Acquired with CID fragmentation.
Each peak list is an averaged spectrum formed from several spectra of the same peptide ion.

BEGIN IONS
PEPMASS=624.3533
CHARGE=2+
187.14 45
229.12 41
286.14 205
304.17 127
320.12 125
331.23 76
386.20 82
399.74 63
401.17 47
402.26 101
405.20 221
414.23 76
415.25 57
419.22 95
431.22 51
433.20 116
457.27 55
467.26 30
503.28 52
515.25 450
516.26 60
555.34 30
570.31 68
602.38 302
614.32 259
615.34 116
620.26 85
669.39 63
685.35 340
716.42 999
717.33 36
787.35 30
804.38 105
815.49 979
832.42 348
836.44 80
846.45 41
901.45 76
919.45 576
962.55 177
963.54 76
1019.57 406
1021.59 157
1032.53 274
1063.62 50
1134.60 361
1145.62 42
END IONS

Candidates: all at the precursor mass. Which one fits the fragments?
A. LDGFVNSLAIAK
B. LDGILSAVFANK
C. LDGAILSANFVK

A, which is LDGFVNSLAIAK.

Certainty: 0.99
Fragment assignments: 229.12 is b2 | 286.14 is b3 | 320.12 is internal DGF | 331.23 is y3 | 386.20 is internal NSLA | 402.26 is y4 | 405.20 is a4 | 414.23 is internal VNSL | 433.20 is b4 | 602.38 is y6 | 615.34 is precursor-H2O^2 | 716.42 is y7 | 815.49 is y8 | 962.55 is y9 | 1019.57 is y10 | 1134.60 is y11